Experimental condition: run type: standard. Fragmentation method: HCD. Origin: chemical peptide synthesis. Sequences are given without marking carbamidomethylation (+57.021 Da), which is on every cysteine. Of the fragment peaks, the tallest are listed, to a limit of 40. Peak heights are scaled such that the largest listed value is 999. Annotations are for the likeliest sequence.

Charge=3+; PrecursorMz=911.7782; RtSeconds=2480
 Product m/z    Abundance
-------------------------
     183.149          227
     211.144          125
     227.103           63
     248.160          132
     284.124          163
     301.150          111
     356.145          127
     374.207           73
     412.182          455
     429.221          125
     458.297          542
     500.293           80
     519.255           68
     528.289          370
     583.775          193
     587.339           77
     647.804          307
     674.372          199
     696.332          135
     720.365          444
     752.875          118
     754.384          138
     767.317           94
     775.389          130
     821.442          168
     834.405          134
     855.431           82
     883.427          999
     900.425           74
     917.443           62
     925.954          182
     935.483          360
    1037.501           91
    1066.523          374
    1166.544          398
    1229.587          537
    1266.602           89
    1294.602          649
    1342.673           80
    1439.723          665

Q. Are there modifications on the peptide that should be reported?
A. None to report.

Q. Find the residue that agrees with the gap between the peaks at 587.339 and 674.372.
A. Delta = 87.033; match: serine (S) (residue mass 87.032).

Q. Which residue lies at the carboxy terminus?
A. Lysine, written K.

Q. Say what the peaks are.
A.
internal PI-CO	183.15
internal PI	211.14
internal PE	227.10
y(2)+	248.16
internal EPG	284.12
internal PEE	356.15
internal PIY	374.21
internal PGEQ	412.18
b(4)+	429.22
y(4)+	458.30
a(5)+	500.29
b(10)++	519.26
b(5)+	528.29
b(11)++	583.78
y(5)+	587.34
b(12)++	647.80
y(6)+	674.37
b(13)++	696.33
y(12)++	720.37
b(14)++	752.88
b(7)+	754.38
y(13)-H2O++	775.39
y(7)+	821.44
b(15)++	834.41
a(8)+	855.43
b(8)+	883.43
y(16)-NH3++	917.44
y(16)++	925.95
y(8)+	935.48
b(10)+	1037.50
y(9)+	1066.52
b(11)+	1166.54
y(10)+	1229.59
a(12)+	1266.60
b(12)+	1294.60
y(11)+	1342.67
y(12)+	1439.72

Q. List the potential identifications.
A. GSQRVPEEPGEQPIYMNFSEPLTK
ID confidence: confident